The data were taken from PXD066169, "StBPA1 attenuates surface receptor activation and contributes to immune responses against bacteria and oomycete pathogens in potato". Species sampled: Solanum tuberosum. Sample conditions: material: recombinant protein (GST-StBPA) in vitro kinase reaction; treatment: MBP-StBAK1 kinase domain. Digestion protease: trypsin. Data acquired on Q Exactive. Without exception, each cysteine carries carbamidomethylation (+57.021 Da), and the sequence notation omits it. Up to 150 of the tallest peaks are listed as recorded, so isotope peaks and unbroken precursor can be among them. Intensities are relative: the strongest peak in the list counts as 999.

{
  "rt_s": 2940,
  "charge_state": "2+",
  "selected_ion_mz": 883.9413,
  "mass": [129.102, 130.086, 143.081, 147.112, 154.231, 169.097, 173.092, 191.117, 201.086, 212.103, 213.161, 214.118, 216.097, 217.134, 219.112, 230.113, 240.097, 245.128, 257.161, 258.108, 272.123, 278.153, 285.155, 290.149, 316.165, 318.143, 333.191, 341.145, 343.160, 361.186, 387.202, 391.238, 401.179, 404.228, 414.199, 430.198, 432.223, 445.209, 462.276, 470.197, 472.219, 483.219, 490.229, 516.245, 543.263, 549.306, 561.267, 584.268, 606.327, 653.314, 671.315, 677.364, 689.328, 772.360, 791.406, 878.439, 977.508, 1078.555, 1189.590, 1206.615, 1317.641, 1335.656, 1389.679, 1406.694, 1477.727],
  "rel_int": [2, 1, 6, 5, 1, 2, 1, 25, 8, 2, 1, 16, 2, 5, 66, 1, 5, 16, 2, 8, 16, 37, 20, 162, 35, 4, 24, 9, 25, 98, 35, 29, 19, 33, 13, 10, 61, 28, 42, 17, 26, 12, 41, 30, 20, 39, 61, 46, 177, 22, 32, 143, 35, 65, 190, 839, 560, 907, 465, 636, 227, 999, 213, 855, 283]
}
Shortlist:
#1 AFAAAEQTVSNAGSAIMK	firm
Intensity explained: 92%
Backbone bonds with an ion: 16 of 17
Residues the ladder does not order: A1-F2
Ions assigned:
- y(1)-H2O, 129.102
- y(1)-NH3, 130.086
- int(AA), 143.081
- y(1), 147.112
- int(AE-CO), 173.092
- a(2), 191.117
- int(AE), 201.086
- int(QT-H2O), 212.103
- int(AAA), 214.118
- int(AGS), 216.097
- b(2), 219.112
- int(QT), 230.113
- int(EQ-H2O), 240.097
- int(EQ), 258.108
- int(AAE), 272.123
- y(2), 278.153
- b(3), 290.149
- a(4), 333.191
- int(AAAE), 343.160
- b(4), 361.186
- y(3), 391.238
- a(5), 404.228
- b(5), 432.223
- y(4), 462.276
- y(5), 549.306
- b(6), 561.267
- y(6), 606.327
- b(7)-H2O, 671.315
- y(7), 677.364
- b(7), 689.328
- b(8)-H2O, 772.360
- y(8), 791.406
- y(9), 878.439
- y(10), 977.508
- y(11), 1078.555
- y(12)-NH3, 1189.590
- y(12), 1206.615
- y(13)-H2O, 1317.641
- y(13), 1335.656
- y(14), 1406.694
- y(15), 1477.727